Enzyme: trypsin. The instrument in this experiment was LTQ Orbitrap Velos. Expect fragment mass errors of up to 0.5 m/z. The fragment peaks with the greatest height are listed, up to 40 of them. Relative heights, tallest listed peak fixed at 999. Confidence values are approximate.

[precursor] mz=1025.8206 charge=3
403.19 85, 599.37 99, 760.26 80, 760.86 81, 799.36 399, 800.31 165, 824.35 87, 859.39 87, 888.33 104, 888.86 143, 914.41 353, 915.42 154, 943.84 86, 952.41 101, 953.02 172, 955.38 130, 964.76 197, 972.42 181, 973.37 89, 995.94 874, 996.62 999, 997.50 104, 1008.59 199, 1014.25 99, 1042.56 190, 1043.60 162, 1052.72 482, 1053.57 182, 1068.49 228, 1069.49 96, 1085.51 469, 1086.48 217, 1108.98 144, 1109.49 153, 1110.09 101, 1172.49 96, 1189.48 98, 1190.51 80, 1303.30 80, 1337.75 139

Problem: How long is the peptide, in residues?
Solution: It has 27 residues.

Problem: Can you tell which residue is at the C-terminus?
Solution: That is arginine (R).

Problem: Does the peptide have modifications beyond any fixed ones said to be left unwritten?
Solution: None.

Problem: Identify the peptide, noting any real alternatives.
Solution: LQETSNWLLSQQQADGSFQDPCPVLDR (prob. 99%)

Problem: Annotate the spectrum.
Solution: 403.19 (y3), 599.37 (y5), 760.26 (y14²⁺), 799.36 (y7), 800.31 (y7 M+1), 824.35 (y15²⁺), 859.39 (b7), 888.86 (y16²⁺), 914.41 (y8), 915.42 (y8 M+1), 952.41 (y17²⁺), 955.38 (b8-NH3), 972.42 (b8), 973.37 (b8 M+1), 995.94 (y18²⁺), 1008.59 (b18-H2O²⁺), 1042.56 (y9), 1052.72 (y19²⁺), 1068.49 (b9-NH3), 1069.49 (b9-NH3 M+1), 1085.51 (b9), 1086.48 (b9 M+1), 1109.49 (y20²⁺), 1172.49 (b10 or y10-NH3), 1189.48 (y10), 1190.51 (y10 M+1)